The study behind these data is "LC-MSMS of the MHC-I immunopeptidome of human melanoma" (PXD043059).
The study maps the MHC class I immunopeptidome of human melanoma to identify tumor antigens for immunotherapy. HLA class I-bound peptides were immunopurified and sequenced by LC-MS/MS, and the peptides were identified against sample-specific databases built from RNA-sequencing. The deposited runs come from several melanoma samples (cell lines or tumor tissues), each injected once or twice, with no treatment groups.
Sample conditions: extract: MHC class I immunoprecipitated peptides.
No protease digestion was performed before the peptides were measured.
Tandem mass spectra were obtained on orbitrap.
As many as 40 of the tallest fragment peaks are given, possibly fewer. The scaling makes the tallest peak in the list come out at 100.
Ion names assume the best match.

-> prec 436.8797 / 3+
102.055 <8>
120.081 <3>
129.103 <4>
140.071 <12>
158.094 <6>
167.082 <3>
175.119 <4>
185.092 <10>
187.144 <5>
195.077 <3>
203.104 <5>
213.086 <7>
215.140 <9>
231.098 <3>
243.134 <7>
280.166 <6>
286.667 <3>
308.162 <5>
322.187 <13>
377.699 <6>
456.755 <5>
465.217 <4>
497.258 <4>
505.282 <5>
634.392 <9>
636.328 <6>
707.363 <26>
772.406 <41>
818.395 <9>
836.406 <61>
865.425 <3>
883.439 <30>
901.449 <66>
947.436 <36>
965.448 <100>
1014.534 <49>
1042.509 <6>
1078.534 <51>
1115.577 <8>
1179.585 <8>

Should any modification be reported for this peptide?
Yes, it is modified: oxidation on M8.

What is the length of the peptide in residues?
11 amino acid residues.

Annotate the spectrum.
175.119 [y1 +R] | 636.328 [y5] | 707.363 [y6 +A] | 836.406 [y7 +E] | 965.448 [y8 +E] | 1078.534 [y9 +L] | 1179.585 [y10 +T] | 231.098 [b2 +ET] | 158.094 [y1-NH3] | 772.406 [y7-CH4SO] | 818.395 [y7-H2O] | 901.449 [y8-CH4SO] | 947.436 [y8-H2O] | 1014.534 [y9-CH4SO] | 1115.577 [y10-CH4SO] | 213.086 [b2-H2O] | 102.055 [a1] | 203.104 [a2] | 187.144 [int TL-CO] | 215.140 [int TL] | 243.134 [int LE]

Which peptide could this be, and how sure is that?
ETLEEAAM[Oxidation]RSR
Estimated confidence: confident, 99%
Competing matches: none found

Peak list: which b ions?
b2.

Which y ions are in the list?
y1, y5, y6, y7, y8, y9 and y10.

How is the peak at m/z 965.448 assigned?
The peak at m/z 965.448 is y8: the last 8 residues (EEAAMRSR), charge 1+.

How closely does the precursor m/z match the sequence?
We calculate m/z 436.8786, so the error is +2.5 ppm.